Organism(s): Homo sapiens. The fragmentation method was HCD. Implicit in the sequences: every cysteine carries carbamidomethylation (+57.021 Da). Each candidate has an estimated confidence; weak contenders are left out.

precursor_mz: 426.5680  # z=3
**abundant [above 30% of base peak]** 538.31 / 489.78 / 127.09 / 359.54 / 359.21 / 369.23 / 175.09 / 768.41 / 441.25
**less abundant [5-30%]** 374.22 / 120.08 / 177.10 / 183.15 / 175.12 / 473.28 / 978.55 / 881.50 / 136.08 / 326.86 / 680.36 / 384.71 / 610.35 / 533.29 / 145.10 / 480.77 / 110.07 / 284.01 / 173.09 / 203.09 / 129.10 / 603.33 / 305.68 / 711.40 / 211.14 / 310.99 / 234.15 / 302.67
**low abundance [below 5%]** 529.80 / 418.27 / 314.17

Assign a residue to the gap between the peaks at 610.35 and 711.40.
Peak-to-peak difference 101.05; matches threonine (T), residue mass 101.05.

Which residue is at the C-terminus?
Arginine, i.e. R.

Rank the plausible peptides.
AMPPLGTHVQAR
Assignment confidence: 99%
Runners-up: none in contention

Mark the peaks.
[(175.12, "y1+"), (374.22, "y3+"), (473.28, "y4+"), (610.35, "y5+"), (305.68, "y5++"), (711.40, "y6+"), (768.41, "y7+"), (384.71, "y7++"), (881.50, "y8+"), (441.25, "y8++"), (978.55, "y9+"), (489.78, "y9++"), (326.86, "y9+++"), (538.31, "y10++"), (359.21, "y10+++"), (203.09, "b2+"), (480.77, "y9-H2O++"), (175.09, "a2+"), (183.15, "int PL-CO"), (211.14, "int PL"), (603.33, "int PPLGTH"), (110.07, "immonium H"), (359.54, "y10+++ isotope")]